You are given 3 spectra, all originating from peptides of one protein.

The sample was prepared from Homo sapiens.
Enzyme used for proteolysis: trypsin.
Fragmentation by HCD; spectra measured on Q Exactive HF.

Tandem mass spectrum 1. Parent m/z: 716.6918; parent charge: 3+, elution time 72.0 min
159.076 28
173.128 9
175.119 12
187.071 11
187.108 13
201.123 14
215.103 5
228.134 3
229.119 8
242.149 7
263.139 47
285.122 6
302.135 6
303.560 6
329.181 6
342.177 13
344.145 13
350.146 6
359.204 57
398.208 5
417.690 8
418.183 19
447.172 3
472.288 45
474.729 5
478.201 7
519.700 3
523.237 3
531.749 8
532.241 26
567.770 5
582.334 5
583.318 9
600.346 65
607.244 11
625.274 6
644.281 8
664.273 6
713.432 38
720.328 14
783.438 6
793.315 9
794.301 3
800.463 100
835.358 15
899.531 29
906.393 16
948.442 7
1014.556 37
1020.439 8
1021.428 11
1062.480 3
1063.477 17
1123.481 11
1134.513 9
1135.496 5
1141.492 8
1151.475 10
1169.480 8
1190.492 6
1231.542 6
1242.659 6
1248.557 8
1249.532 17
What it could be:
  DAPDHQELN[Deamidated]LDVSLQLPSR (strong)
Fragment matches:
159.076,a2+
173.128,internal-SL-CO
175.119,y1+
187.071,b2+
187.108,internal-VS
201.123,internal-SL
215.103,internal-DV
228.134,y4-NH3++
229.119,internal-LN[Deamidated]
242.149,internal-LQ
302.135,internal-DVS
329.181,internal-SLQ
342.177,y3-NH3+
344.145,internal-N[Deamidated]LD
350.146,internal-PDH
359.204,y3+
472.288,y4+
582.334,y5-H2O+
583.318,y5-NH3+
600.346,y5+
607.244,internal-PDHQE
625.274,b11++
664.273,b6+
713.432,y6+
720.328,internal-PDHQEL
783.438,y7-NH3+
793.315,b7+
800.463,y7+
899.531,y8+
906.393,b8+
1014.556,y9+
1021.428,b9+
1134.513,b10+
1242.659,y11+
1249.532,b11+

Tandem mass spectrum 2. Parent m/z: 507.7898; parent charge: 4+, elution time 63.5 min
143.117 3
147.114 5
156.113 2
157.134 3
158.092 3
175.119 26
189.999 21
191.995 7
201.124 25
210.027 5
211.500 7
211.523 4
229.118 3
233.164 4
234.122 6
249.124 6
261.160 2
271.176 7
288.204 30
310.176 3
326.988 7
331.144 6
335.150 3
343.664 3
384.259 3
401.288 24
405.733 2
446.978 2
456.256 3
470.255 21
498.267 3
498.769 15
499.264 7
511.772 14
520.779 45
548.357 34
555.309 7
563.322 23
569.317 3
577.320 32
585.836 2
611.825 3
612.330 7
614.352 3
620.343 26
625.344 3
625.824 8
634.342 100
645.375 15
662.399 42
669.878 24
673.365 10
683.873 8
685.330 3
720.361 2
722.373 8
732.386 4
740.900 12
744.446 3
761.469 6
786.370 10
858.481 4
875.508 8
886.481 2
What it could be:
  RTELRPGETLNVNFLLR (very strong)
Fragment matches:
158.092,y1-NH3+
175.119,y1+
233.164,internal-FL-CO
261.160,internal-FL
271.176,y2-NH3+
288.204,y2+
384.259,y3-NH3+
401.288,y3+
405.733,b7++
456.256,b12+++
470.255,b8++
511.772,b9-H2O++
520.779,b9++
548.357,y4+
577.320,b10++
625.824,b11-NH3++
634.342,b11++
645.375,y5-NH3+
662.399,y5+
683.873,b12++
732.386,b13-NH3++
740.900,b13++
744.446,y6-NH3+
761.469,y6+
858.481,y7-NH3+
875.508,y7+

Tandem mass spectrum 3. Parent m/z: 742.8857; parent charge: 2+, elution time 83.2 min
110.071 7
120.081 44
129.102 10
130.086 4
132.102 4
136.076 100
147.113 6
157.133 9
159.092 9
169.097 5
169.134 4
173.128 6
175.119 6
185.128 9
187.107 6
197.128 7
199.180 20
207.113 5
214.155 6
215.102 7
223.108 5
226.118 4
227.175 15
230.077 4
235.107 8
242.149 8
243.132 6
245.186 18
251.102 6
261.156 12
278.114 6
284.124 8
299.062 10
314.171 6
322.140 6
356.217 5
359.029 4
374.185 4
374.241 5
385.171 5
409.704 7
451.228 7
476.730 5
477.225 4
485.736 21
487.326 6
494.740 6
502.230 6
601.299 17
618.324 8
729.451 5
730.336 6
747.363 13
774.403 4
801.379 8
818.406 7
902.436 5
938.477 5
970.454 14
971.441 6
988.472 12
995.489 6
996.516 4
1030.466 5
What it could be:
  QLYNVEATSYALL (very strong)
Fragment matches:
132.102,y1+
136.076,immonium Y
214.155,a2+
227.175,y2-H2O+
242.149,b2+
245.186,y2+
322.140,internal-SYA
502.230,b4-NH3+
601.299,b5-NH3+
618.324,b5+
730.336,b6-NH3+
747.363,b6+
801.379,b7-NH3+
818.406,b7+
988.472,b9-H2O+

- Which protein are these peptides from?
  Complement C3 (C3, P01024).